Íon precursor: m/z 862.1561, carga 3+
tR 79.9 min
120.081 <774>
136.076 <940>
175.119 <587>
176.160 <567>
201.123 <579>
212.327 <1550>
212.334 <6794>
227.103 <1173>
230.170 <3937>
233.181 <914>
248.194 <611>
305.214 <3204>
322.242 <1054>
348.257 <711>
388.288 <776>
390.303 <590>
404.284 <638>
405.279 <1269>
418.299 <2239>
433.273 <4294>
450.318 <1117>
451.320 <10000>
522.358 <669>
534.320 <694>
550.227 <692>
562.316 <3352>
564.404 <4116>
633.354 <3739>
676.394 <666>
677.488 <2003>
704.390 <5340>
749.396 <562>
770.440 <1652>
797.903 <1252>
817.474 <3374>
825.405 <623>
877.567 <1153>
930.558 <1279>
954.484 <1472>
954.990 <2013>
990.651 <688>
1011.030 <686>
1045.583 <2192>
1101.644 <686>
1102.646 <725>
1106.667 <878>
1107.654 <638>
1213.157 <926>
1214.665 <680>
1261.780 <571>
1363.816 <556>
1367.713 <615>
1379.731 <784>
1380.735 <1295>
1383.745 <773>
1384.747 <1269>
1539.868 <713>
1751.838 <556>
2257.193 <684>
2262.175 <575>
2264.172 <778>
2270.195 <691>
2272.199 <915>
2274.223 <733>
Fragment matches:
Y immonium	136.08
cleaved tag	305.21
a1	405.28
b1	433.27
y1	451.32
a2	534.32
int. DYDR	550.23
b2	562.32
y2	564.40
b3	633.35
a4	676.39
y3	677.49
b4	704.39
y10²⁺	770.44
b11²⁺	797.90
b5	817.47
y5	877.57
b6	930.56
b14²⁺	954.48
b14²⁺+i	954.99
y6	990.65
b15²⁺	1011.03
b7	1045.58
y8	1261.78
y10	1539.87
Matches:
* (tmtpro)-QEAAILDYDRDIAEIIK(tmtpro) 99%
Elemental formula: C103[13C]14H192N24[15N]4O36; Matched intensity: 58%; Bond coverage: 13 of 16; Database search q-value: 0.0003; Observed mass: 2583.446 Da; Order not fixed by the main ion series: Y8-D9, R10-D11, A13-E14

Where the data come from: Derived from Rattus norvegicus. Sample conditions: material: whole brain. Proteins were cut into peptides with trypsin. Fragmentation: HCD; instrument: Orbitrap Fusion.